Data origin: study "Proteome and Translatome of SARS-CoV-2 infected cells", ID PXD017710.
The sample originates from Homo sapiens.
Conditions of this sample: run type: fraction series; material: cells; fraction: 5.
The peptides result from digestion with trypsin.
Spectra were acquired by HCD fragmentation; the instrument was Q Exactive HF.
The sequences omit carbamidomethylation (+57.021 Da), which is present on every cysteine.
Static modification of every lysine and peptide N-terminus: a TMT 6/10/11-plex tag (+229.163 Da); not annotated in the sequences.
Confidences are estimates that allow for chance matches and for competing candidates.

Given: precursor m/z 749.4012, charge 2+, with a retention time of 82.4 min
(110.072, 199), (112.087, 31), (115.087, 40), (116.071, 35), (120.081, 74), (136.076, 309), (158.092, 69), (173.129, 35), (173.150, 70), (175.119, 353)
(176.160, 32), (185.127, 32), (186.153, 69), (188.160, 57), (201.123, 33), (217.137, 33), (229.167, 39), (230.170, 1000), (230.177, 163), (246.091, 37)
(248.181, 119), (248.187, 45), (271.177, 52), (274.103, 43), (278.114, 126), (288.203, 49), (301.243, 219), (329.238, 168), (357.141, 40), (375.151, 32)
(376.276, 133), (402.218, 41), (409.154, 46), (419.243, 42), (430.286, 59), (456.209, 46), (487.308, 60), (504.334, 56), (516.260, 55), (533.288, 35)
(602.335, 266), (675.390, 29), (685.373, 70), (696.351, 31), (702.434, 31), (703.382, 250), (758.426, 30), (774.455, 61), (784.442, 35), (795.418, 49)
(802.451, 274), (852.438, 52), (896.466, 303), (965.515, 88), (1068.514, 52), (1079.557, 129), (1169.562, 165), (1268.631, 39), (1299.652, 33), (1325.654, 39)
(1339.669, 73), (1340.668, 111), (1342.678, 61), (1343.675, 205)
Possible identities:
- VTGDTVYNMLR: 99%
Mods: only the fixed ones | Chemical formula: C62[13C]4H109N16[15N]O20S | Intensity explained: 71% | Backbone bonds with an ion: 10 of 10 | Organism: Homo sapiens | Precursor neutral mass: 1496.788 Da | Residues the ladder does not order: none
Ions assigned: immonium R-17 112.087 | immonium Y 136.076 | y1-17 158.092 | internal TV-28 173.129 | y1 175.119 | internal TV 201.123 | cleaved tag 230.170 | internal NM 246.091 | y2-17 271.177 | internal TGD 274.103 | internal YN 278.114 | y2 288.203 | a1 301.243 | b1 329.238 | internal TGDT 375.151 | y3-17 402.218 | internal YNM 409.154 | y3 419.243 | b2 430.286 | b3 487.308 | y4-17 516.260 | y4 533.288 | b4 602.335 | a5 675.390 | b5-18 685.373 | y5 696.351 | b5 703.382 | a6 774.455 | b6-18 784.442 | y6 795.418 | b6 802.451 | y7 896.466 | b7 965.515 | y9 1068.514 | b8 1079.557 | y10 1169.562